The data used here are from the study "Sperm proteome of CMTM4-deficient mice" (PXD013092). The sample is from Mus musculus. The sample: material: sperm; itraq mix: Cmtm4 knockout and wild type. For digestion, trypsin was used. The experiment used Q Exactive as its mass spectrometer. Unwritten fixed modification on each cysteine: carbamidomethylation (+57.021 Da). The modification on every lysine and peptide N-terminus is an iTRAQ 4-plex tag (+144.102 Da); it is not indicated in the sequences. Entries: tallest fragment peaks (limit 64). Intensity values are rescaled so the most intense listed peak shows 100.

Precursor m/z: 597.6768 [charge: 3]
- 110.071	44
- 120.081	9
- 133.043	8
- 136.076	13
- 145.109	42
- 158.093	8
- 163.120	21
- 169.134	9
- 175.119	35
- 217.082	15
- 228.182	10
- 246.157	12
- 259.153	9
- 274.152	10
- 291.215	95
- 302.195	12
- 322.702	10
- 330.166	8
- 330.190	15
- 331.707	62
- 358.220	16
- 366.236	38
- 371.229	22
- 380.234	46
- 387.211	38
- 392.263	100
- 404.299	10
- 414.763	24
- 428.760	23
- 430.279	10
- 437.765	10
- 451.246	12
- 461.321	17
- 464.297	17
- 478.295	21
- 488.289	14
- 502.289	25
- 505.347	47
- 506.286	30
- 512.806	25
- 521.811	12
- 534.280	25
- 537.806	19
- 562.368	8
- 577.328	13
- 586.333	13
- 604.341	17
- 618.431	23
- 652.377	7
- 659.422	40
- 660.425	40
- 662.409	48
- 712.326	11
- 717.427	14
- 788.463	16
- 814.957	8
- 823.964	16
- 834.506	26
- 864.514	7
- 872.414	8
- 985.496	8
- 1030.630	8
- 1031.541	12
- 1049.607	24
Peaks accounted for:
  175.119 y1
  604.341 y5
  717.427 y6
  788.463 y7
  1031.541 y9
  652.377 y10^2
  274.152 b1
  488.289 b3
  437.765 b5^2
  502.289 b6^2
  537.806 b7^2
  158.093 y1-NH3
  586.333 y5-H2O
  428.760 b5-H2O^2
  246.157 a1
  145.109 tag ion
Assignment: ETLKNEALSTQLR
Confidence in the match: 0.99
PTMs: only the fixed ones
Calculated mass: 1790.0141 Da
Mass error: -3.1 ppm
Intensity explained: 20%
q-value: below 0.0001
From protein: Glutamine--tRNA ligase (Qars1, Q8BML9)
Location: 22-34
Precursor neutral mass: 1790.009 Da